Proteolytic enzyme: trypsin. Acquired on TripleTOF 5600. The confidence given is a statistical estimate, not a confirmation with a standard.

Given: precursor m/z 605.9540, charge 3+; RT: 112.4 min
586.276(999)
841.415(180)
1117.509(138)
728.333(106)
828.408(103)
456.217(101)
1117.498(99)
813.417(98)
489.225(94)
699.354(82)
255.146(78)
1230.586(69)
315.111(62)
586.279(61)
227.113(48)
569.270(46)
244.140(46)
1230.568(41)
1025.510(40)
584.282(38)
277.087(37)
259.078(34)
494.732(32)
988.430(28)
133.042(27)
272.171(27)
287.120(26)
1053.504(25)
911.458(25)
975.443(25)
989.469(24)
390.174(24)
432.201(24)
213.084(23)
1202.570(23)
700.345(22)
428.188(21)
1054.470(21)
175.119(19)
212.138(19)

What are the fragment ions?
175.119 y1 +R, 272.171 y2 +P, 432.201 y3 +C[Carbamidomethyl], 489.225 y4 +G, 586.276 y5 +P, 699.354 y6 +L, 828.408 y7 +E, 975.443 y8 +M[Oxidation], 244.140 b2 +SR, 456.217 b4 +PD, 584.282 b5 +Q, 728.333 b7 +SG, 841.415 b8 +L, 494.732 b9²⁺ +M[Oxidation], 1117.498 b10 +E, 1230.586 b11 +L, 255.146 y2-NH3, 227.113 b2-NH3, 1053.504 b10-CH4SO, 813.417 a8, 277.087 M[Oxidation]E internal, 315.111 PGC[Carbamidomethyl] internal, 133.042 immonium C(cam)

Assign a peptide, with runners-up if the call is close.
1) SRPDQSGLM[Oxidation]ELPGC[Carbamidomethyl]PR | 99%

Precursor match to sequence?
Error in ppm: -0.1 (calculated m/z 605.9541).